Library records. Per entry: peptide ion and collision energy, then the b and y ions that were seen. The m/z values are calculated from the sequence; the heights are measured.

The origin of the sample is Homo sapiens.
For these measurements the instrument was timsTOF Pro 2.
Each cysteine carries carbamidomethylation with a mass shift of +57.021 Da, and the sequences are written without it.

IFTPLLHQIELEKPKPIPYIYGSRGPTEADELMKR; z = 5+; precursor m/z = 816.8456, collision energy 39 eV
261.160: 784 b2; 303.214: 615 y2; 362.207: 615 b3; 431.726: 999 y7++; 434.254: 353 y3
459.260: 676 b4; 532.319: 622 b9++; 546.771: 161 y9++; 547.338: 538 y4; 572.344: 415 b5
595.298: 799 y10++; 676.381: 223 y5; 685.428: 361 b6; 773.886: 930 y14++; 791.408: 745 y6
822.487: 369 b7; 830.477: 446 b14++; 855.417: 622 y15++; 862.445: 69 y7; 894.525: 438 b15++
911.959: 815 y16++; 993.491: 315 y17++; 999.593: 860 b17++; 1042.017: 722 y18++; 1063.630: 85 b9
1098.560: 553 y19++; 1129.651: 530 b19++; 1147.086: 738 y20++; 1192.672: 223 b10; 1211.133: 246 y21++
1259.660: 423 y22++; 1305.757: 384 b11; 1323.707: 377 y23++; 1434.799: 507 b12; 1562.894: 346 b13

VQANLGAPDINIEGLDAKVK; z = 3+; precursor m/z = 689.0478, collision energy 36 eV
445.313: 341 y4; 583.320: 235 b6; 706.393: 423 y13++; 730.446: 681 y7; 770.422: 870 y15++
826.965: 823 y16++; 859.488: 329 y8; 866.437: 776 b9; 883.986: 999 y17++; 1086.615: 717 y10
1411.779: 400 y13

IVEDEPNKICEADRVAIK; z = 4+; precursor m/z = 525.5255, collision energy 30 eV
430.302: 543 y4; 531.274: 448 y9++; 586.404: 472 y5; 587.816: 472 y10++; 651.864: 464 y11++
757.411: 999 y13++; 879.446: 535 y15++; 901.510: 566 y8; 943.967: 511 y16++; 1061.541: 236 y9
1174.625: 393 y10

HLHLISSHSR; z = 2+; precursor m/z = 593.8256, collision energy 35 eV
388.209: 503 b3; 486.242: 408 y4; 501.293: 460 b4; 573.274: 460 y5; 614.377: 445 b5
686.358: 635 y6; 701.409: 248 b6; 788.441: 80 b7; 799.442: 999 y7; 936.501: 839 y8
1012.532: 292 b9; 1049.585: 87 y9

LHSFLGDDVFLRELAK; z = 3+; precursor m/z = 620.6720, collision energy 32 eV
545.816: 782 y9++; 631.841: 773 y11++; 729.462: 650 y6; 761.917: 999 y13++; 765.391: 377 b13++
805.433: 594 y14++; 876.530: 226 y7; 975.599: 349 y8; 984.479: 858 b9; 1090.625: 292 y9

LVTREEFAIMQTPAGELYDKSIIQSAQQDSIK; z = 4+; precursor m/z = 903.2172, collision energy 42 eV
438.725: 378 y8++; 462.256: 268 y4; 473.753: 430 b8++; 530.295: 268 b9++; 590.314: 239 y5
595.816: 368 b10++; 659.354: 416 y12++; 659.845: 373 b11++; 710.369: 564 b12++; 718.373: 210 y6
723.402: 382 y13++; 728.394: 626 b6; 789.410: 607 y7; 862.447: 416 y15++; 875.462: 205 b7
876.442: 669 y8; 918.989: 301 y16++; 946.499: 483 b8; 983.510: 368 y17++; 1004.501: 339 y9
1012.021: 478 y18++; 1025.519: 497 b18++; 1047.539: 354 y19++; 1059.583: 999 b9; 1096.066: 469 y20++
1117.585: 325 y10; 1146.589: 311 y21++; 1147.080: 401 b20++; 1190.596: 344 b21++; 1190.624: 205 b10
1210.619: 315 y22++; 1276.139: 272 y23++; 1317.701: 191 y12; 1318.682: 234 b11; 1419.730: 205 b12
1445.796: 210 y13; 1560.823: 191 y14

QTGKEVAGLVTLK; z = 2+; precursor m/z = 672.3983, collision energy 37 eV
260.197: 825 y2; 361.245: 711 y3; 415.230: 628 b4; 544.273: 704 b5; 701.456: 371 y7
714.378: 439 b7; 771.400: 340 b8; 800.524: 409 y8; 884.484: 999 b9; 929.567: 545 y9
1057.662: 560 y10; 1084.600: 265 b11; 1114.683: 515 y11; 1197.684: 447 b12